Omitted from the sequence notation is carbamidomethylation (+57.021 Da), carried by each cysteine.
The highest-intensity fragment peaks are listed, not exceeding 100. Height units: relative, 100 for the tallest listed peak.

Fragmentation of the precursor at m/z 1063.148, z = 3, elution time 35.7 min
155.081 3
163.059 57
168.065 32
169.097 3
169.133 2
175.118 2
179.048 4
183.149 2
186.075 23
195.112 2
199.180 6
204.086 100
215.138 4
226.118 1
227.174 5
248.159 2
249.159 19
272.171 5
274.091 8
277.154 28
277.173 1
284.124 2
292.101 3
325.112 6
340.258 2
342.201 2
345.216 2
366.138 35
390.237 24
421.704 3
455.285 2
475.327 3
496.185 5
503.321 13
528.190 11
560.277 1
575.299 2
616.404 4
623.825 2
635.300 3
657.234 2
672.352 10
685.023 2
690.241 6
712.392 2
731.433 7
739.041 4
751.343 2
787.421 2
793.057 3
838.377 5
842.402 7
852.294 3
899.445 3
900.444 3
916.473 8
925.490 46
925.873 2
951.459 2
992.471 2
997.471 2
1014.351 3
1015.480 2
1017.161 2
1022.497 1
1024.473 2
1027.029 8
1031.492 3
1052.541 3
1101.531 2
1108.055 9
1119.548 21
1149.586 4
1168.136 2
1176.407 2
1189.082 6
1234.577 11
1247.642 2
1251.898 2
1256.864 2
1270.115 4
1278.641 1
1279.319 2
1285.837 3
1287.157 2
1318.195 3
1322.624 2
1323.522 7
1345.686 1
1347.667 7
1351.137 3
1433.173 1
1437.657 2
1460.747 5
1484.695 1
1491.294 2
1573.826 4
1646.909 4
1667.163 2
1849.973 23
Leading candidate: YIIILDPAISGNETK carrying about 1541 Da of N-glycan of unsettled composition - 90%
Precursor neutral mass: 3186.422 Da
Peak annotations: oxonium HexNAc (204.086) | Y1(2+) (925.490) | oxonium HexHexNAc (366.138) | oxonium HexNAc-2H2O (168.065) | b2 (277.154) | b3 (390.237) | Y1 (1849.973) | oxonium HexNAc-H2O (186.075) | a2 (249.159) | b4 (503.321) | oxonium Hex2HexNAc (528.190) | Y3(2+) (1108.055) | Y2(2+) (1027.029) | y9 (916.473) | b6 (731.433) | internal-II-CO (199.180) | Y4(2+) (1189.082) | internal-II (227.174) | Y0 (1646.909) | Y3(3+) (739.041) | b5 (616.404) | Y5(2+) (1270.115) | a4 (475.327) | y10 (1031.492) | Y4(3+) (793.057) | y6 (635.300) | y9-NH3 M+1 (900.444) | y9-NH3 (899.445) | internal-PA (169.097) | internal-III (340.258) | Y2(3+) (685.023) | internal-IILD (455.285) | y2 (248.159) | internal-ILD (342.201) | internal-DPA (284.124)

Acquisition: Enzyme: trypsin. Tandem mass spectra were obtained by HCD.